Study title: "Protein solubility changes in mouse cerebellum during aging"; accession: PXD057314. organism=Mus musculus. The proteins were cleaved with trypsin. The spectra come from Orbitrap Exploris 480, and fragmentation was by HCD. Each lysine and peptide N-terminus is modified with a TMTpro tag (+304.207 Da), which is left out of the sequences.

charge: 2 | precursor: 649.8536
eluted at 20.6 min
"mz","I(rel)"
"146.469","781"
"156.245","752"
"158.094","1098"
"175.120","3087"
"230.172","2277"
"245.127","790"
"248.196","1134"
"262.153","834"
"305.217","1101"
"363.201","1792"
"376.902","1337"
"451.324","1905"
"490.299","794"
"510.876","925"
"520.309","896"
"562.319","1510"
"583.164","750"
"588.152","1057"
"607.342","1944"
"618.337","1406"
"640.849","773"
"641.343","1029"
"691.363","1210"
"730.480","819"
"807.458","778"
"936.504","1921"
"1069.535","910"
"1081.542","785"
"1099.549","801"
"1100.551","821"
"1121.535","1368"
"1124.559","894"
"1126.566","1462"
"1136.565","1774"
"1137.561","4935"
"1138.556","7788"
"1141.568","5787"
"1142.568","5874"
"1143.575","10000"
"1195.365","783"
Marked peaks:
m/z 175.12: y1
m/z 607.34: b3
m/z 936.50: b6
m/z 363.20: y3
m/z 305.22: intact tag
m/z 158.09: y1-17
m/z 641.34: precursor-17(2+)
m/z 520.31: b2
m/z 262.15: y2
m/z 245.13: y2-17
m/z 807.46: b5
m/z 640.85: precursor-18(2+)
Interpretation: NTSLSETSR
Reliability: confident
PTMs: only the fixed ones | Chemical formula: C46[13C]7H92N14[15N]2O21 | Intensity explained: 21% | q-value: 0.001 | From protein: 480-kDa ankyrinG (Ank3, W6PPR4) | Protein positions: 3995-4003 | Taxon: Mus musculus | Neutral mass: 1297.693 Da | Order not fixed by the main ion series: N1-T2, L4-S5